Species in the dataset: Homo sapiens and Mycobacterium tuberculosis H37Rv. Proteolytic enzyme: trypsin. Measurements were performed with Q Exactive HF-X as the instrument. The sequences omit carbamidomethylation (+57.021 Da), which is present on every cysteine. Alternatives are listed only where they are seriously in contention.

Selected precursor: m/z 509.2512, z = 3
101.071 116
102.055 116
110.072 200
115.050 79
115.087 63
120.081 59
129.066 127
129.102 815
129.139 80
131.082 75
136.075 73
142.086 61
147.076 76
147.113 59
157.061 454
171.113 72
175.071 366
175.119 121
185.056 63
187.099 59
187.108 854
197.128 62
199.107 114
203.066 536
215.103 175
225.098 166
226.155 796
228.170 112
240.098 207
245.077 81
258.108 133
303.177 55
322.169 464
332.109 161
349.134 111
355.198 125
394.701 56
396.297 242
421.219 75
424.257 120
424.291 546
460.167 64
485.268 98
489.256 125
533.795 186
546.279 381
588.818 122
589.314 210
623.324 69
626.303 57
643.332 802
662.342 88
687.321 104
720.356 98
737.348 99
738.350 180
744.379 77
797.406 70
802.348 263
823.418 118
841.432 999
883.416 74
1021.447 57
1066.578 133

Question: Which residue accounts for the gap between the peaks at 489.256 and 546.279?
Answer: It works out to 57.023, which fits glycine (G) (residue mass 57.021).

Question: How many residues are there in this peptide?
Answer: Residues: 13.

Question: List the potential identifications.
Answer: SDEQPKPTPGWQR, probability 99%

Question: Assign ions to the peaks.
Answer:
841.432,y7+
643.332,y5+
226.155,internal PK
203.066,b2+
322.169,y5++
546.279,y4+
175.071,a2+
589.314,y10-NH3++
240.098,internal EQ-H2O
533.795,y9++
332.109,b3+
258.108,internal EQ
1066.578,y9+
489.256,y3+
588.818,y10-H2O++
175.119,y1+
424.257,internal PKPT
823.418,y7-H2O+
102.055,immonium E
101.071,immonium Q
199.107,internal PT
485.268,y8++
662.342,y11++
245.077,internal DE
744.379,y6+
421.219,y7++
883.416,b8+
171.113,internal PT-CO
460.167,b4+
185.056,b2-H2O+
626.303,y5-NH3+
303.177,y2+

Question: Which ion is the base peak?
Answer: Assignment for m/z 841.432: y7+, i.e. the last 7 residues (PTPGWQR), charge 1+.

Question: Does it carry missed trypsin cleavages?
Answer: Zero.

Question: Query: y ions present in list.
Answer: y1, y2, y3, y4, y5, y6, y7, y8, y9 and y11.